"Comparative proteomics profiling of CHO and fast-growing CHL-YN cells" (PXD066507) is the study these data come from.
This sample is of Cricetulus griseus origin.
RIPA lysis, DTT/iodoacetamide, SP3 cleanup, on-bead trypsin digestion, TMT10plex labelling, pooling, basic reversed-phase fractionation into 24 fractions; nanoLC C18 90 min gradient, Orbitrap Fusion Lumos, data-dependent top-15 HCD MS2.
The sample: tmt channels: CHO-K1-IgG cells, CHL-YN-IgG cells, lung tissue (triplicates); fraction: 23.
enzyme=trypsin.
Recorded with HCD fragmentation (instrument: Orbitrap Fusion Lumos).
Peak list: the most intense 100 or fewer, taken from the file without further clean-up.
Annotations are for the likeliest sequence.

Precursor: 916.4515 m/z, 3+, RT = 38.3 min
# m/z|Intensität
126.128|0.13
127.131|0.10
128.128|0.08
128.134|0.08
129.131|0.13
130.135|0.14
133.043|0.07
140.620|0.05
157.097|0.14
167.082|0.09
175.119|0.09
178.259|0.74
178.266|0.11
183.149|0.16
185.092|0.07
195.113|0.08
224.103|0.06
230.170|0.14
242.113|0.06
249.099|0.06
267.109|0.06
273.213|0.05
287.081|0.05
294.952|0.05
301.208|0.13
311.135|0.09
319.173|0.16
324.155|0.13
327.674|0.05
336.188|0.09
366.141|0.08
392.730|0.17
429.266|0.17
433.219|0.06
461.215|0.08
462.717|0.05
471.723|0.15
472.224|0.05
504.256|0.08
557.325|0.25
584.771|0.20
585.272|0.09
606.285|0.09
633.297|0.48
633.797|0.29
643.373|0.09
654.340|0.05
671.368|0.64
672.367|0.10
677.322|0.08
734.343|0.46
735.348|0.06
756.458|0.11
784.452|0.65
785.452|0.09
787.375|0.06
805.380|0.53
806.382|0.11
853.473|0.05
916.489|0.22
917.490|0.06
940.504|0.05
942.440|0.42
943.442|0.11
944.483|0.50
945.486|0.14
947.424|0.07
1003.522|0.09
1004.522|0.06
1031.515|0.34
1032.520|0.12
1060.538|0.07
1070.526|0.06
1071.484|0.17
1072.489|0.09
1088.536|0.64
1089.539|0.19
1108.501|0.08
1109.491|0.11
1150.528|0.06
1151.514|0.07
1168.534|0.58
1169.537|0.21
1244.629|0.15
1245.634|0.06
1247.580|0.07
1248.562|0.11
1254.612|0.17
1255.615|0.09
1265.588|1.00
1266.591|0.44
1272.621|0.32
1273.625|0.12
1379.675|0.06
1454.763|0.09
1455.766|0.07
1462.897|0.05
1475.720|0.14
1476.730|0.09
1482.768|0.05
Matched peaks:
175.12	y1 +R
319.17	y3 +GS
606.29	y6 +GTE
677.32	y7 +A
734.34	y8 +G
805.38	y9 +A
942.44	y10 +H
471.72	y10(2+)
1071.48	y11 +E
1168.53	y12 +P
584.77	y12(2+)
1265.59	y13 +P
633.30	y13(2+)
1475.72	y15 +PL
301.21	b1 +(tmt)-A
429.27	b2 +Q
557.33	b3 +Q
671.37	b4 +N
784.45	b5 +L
944.48	b6 +C(cam)
1031.52	b7 +S
1088.54	b8 +G
1272.62	b10 +PS
1482.77	b12 +PL
787.38	y9-H2O
462.72	y10-H2O(2+)
1150.53	y12-H2O
1151.51	y12-NH3
1247.58	y13-H2O
1248.56	y13-NH3
654.34	b4-NH3
1070.53	b8-H2O
1254.61	b10-H2O
273.21	a1
643.37	a4
756.46	a5
916.49	a6
1003.52	a7
1060.54	a8
1244.63	a10
1454.76	a12
157.10	internal-PS-CO
167.08	internal-PS-H2O
185.09	internal-PS
195.11	internal-PP
224.10	internal-SGP-H2O
242.11	internal-SGP
249.10	internal-EH-H2O
267.11	internal-EH
324.16	internal-PPE
461.22	internal-PPEH
133.04	imm C(cam)
230.17	cleaved tag
126.13	reporter ion
127.13	reporter ion
128.13	reporter ion
128.13	reporter ion
129.13	reporter ion
130.14	reporter ion
472.22	y10(2+) isotope
585.27	y12(2+) isotope
633.80	y13(2+) isotope
672.37	b4 isotope
735.35	y8 isotope
785.45	b5 isotope
806.38	y9 isotope
917.49	a6 isotope
943.44	y10 isotope
945.49	b6 isotope
1004.52	a7 isotope
1032.52	b7 isotope
1072.49	y11 isotope
1089.54	b8 isotope
1169.54	y12 isotope
1245.63	a10 isotope
1255.62	b10-H2O isotope
1266.59	y13 isotope
1273.63	b10 isotope
1455.77	a12 isotope
1476.73	y15 isotope
Possible peptides:
- (tmt)-AQQNLC(cam)SGPSPLPPEHAGAGTEGSR: very high
Modifications: a TMT 6/10/11-plex tag on the N-terminus and carbamidomethylation on C6
Theoretical neutral mass: 2746.3296 Da
Intensity explained: 86%
Cleavages seen: 19 of 24
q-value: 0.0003
Source protein: Phostensin (Ppp1r18, G3HQQ2)
Protein positions: 387-411
Taxon: Cricetulus griseus
Order taken from the database: P9-S10, P11-L12, G20-E22, G23-S24